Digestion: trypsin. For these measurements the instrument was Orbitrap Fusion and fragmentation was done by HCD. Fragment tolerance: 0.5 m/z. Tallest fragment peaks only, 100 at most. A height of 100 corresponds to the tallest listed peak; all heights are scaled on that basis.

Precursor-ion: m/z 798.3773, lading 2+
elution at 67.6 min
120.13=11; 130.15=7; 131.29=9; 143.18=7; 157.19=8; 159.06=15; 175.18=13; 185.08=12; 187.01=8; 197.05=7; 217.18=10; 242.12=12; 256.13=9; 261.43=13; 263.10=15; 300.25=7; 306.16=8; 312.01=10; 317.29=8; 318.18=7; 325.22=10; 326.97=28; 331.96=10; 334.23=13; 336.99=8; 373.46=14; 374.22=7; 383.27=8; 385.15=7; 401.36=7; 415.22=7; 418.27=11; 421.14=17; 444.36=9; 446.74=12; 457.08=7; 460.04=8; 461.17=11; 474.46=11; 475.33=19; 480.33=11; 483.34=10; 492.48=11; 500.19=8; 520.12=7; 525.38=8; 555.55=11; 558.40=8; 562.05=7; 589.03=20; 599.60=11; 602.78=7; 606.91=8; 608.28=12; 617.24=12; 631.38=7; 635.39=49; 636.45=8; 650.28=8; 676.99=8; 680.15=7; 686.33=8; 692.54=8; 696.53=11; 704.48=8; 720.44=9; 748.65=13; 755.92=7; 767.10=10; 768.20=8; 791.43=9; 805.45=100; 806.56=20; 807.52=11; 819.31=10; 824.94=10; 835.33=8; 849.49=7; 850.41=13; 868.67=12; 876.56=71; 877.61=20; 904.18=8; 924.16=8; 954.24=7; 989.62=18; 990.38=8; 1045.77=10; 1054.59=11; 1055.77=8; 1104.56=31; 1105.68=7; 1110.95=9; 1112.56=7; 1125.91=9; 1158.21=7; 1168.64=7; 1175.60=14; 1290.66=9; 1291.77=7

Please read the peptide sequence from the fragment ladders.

With a charge of 2+, the precursor at m/z 798.3773 amounts to 1594.740 Da as a neutral molecule.

Take water plus a proton (19.018) as the start and read the y series from the C-terminus:
y1 175.18: +156.16 = R
y3 317.29: +142.11 = possibly A + A
y5 475.33: +158.04 = possibly A + S, or G + T (order not shown)
y6 635.39: +160.06 = C(+57.02)
y8 805.45: +170.06 = possibly A + V, or G + L/I (order not shown)
y9 876.56: +71.11 = A
y10 989.62: +113.06 = L/I
y11 1104.56: +114.94 = D
y12 1175.60: +71.04 = A
y13 1290.66: +115.06 = D
End of the y ladder to MH+: 305.09 = residues left unassigned

b ions in order from the N-terminus, measured from a proton (1.007):
b2 159.06: +158.05 = possibly A + S, or G + T (order not shown)
b3 306.16: +147.10 = F
b4 421.14: +114.98 = D
b? 720.44: +299.30 = possibly L/I + W (order not shown)
b? 791.43: +70.99 = A

So far the sequence reads <158.05>FDADLA<170.06>C(cam)<158.04><142.11>R, with masses in place of the unread parts. L is written for L/I.

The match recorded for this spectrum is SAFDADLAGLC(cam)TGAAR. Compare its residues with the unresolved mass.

- SA: calculated 158.069, observed 158.05
- GL: calculated 170.106, observed 170.06
- TG: calculated 158.069, observed 158.04
- AA: calculated 142.074, observed 142.11
The peptide's calculated mass is 1594.741 Da.

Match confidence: 99%
Identified fragments: 120.13 is imm(F); 157.19 is y1-H2O; 159.06 is b2; 175.18 is y1; 300.25 is y3-NH3; 306.16 is b3; 317.29 is y3; 421.14 is b4; 475.33 is y5; 635.39 is y6; 636.45 is y6+i; 720.44 is b7; 791.43 is b8; 805.45 is y8; 806.56 is y8+i; 876.56 is y9; 877.61 is y9+i; 989.62 is y10; 1104.56 is y11; 1105.68 is y11+i; 1175.60 is y12; 1290.66 is y13; 1291.77 is y13+i